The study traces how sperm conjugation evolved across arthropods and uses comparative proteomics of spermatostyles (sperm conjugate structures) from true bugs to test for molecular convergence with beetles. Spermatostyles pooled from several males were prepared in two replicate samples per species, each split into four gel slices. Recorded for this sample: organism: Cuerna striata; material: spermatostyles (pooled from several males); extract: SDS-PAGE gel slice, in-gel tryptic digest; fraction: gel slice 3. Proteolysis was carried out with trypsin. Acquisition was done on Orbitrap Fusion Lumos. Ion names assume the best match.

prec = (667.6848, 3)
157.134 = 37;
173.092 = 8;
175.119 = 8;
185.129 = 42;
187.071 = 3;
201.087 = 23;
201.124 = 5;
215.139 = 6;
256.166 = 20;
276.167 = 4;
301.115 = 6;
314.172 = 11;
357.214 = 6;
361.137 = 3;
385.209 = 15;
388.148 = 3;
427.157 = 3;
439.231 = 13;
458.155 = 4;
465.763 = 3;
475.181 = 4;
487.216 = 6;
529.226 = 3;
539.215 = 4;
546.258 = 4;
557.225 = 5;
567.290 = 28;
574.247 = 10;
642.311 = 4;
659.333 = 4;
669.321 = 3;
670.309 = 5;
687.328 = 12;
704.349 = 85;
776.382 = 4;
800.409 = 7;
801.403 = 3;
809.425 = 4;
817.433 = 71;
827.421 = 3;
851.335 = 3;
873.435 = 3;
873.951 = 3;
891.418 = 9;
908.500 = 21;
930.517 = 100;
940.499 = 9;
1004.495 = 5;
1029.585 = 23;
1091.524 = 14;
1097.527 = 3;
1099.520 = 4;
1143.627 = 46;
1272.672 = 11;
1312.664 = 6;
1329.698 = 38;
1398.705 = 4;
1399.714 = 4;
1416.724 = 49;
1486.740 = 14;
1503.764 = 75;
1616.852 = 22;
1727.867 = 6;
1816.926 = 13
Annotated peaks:
* 157.134 = a2
* 173.092 = AE-CO internal
* 175.119 = y1
* 185.129 = b2
* 187.071 = GE internal
* 201.087 = AE internal
* 201.124 = IS internal
* 256.166 = b3
* 276.167 = y2
* 301.115 = GEN internal
* 314.172 = LAE internal
* 357.214 = a4
* 361.137 = SSGE internal
* 385.209 = b4
* 388.148 = SGEN internal
* 439.231 = y3
* 465.763 = y7++
* 567.290 = y4
* 687.328 = y5-NH3
* 704.349 = y5
* 800.409 = y6-NH3
* 817.433 = y6
* 930.517 = y7
* 1029.585 = y8
* 1143.627 = y9
* 1272.672 = y10
* 1312.664 = y11-NH3
* 1329.698 = y11
* 1398.705 = y12-H2O
* 1399.714 = y12-H2O 13C
* 1416.724 = y12
* 1486.740 = y13-NH3
* 1503.764 = y13
* 1616.852 = y14
* 1727.867 = y15-H2O
* 1816.926 = y16
Best hit: ALAEISSGENVLLHQYTR
Confidence in the match: 0.99
Modifications: none
Explained intensity: 84%
Backbone bonds with an ion: 16 of 17
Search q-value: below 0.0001
Precursor neutral mass: 2000.033 Da
Order taken from the database: A1-L2